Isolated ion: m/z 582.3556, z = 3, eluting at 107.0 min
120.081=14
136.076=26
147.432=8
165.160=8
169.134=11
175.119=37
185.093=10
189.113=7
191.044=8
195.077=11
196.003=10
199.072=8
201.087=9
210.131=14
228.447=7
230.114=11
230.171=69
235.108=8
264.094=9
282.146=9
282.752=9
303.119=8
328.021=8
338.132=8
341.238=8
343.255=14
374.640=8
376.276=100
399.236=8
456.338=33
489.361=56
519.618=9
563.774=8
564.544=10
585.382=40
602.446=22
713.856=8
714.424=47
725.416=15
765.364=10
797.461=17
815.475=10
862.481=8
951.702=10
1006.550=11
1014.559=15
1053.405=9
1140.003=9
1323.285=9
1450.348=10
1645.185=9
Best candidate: [+229.1629]-LLEETQAELLK[+229.1629]
Estimated probability: 0.99
Share of listed intensity explained: 51%
Cleavages seen: 8 of 10
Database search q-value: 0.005
Protein match: SRC kinase signaling inhibitor 1 (Srcin1, Q9QWI6)
Residues: 1000-1010
Observed mass: 1744.045 Da
Order not fixed by the main ion series: Q6-E8
Annotation:
y1 376.276
y2 489.361
y3 602.446
b1 343.255
b2 456.338
b3 585.382
b4 714.424
b5 815.475
b5-18 797.461
int(AE) 201.087
int(TQ) 230.114
whole tag 230.171

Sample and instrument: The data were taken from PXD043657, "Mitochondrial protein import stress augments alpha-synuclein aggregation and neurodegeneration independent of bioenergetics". The sample was sourced from Mus musculus. Protease for the digest: trypsin. Tandem mass spectra were obtained on Orbitrap Fusion Lumos.